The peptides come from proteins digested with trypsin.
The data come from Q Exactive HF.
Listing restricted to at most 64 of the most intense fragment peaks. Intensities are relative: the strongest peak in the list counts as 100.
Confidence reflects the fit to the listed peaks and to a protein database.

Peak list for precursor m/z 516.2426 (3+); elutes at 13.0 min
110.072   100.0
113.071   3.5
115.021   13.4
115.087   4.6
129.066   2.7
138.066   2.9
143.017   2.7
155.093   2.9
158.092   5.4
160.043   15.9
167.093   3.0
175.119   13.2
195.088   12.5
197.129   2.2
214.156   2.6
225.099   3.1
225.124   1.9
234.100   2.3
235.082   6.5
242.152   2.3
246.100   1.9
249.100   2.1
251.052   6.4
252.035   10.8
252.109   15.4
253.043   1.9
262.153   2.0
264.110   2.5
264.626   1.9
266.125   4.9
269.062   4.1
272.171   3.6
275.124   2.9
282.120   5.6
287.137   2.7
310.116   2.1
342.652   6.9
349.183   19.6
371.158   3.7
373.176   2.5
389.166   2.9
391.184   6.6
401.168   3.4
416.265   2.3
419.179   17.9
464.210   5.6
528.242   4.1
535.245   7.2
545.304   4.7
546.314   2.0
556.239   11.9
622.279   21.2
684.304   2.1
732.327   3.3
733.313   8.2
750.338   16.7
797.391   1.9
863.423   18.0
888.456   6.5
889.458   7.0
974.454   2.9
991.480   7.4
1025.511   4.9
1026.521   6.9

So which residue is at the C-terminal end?
R, arginine.

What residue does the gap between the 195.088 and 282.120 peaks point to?
The difference is 87.032, which corresponds to serine (S), residue mass 87.032.

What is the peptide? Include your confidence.
HGSHHQLQSADSSR, 0.99

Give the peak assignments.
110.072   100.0 [imm(H)]
113.071   3.5 [?]
115.021   13.4 [?]
115.087   4.6 [?]
129.066   2.7 [?]
138.066   2.9 [?]
143.017   2.7 [?]
155.093   2.9 [?]
158.092   5.4 [y1-NH3+]
160.043   15.9 [?]
167.093   3.0 [a2+]
175.119   13.2 [y1+]
195.088   12.5 [b2+]
197.129   2.2 [?]
214.156   2.6 [int QL-CO]
225.099   3.1 [int SH]
225.124   1.9 [?]
234.100   2.3 [?]
235.082   6.5 [?]
242.152   2.3 [int QL]
246.100   1.9 [?]
249.100   2.1 [?]
251.052   6.4 [?]
252.035   10.8 [?]
252.109   15.4 [?]
253.043   1.9 [?]
262.153   2.0 [y2+]
264.110   2.5 [b3-H2O+]
264.626   1.9 [?]
266.125   4.9 [int HQ]
269.062   4.1 [?]
272.171   3.6 [?]
275.124   2.9 [int HH]
282.120   5.6 [b3+]
287.137   2.7 [int QSA]
310.116   2.1 [?]
342.652   6.9 [b6++]
349.183   19.6 [y3+]
371.158   3.7 [?]
373.176   2.5 [?]
389.166   2.9 [?]
391.184   6.6 [a4+]
401.168   3.4 [b4-H2O+]
416.265   2.3 [?]
419.179   17.9 [b4+]
464.210   5.6 [y4+]
528.242   4.1 [a5+]
535.245   7.2 [y5+]
545.304   4.7 [?]
546.314   2.0 [?]
556.239   11.9 [b5+]
622.279   21.2 [y6+]
684.304   2.1 [?]
732.327   3.3 [y7-H2O+]
733.313   8.2 [y7-NH3+]
750.338   16.7 [y7+]
797.391   1.9 [?]
863.423   18.0 [y8+]
888.456   6.5 [?]
889.458   7.0 [?]
974.454   2.9 [y9-NH3+]
991.480   7.4 [y9+]
1025.511   4.9 [?]
1026.521   6.9 [?]

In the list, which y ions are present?
y1, y2, y3, y4, y5, y6, y7, y8 and y9.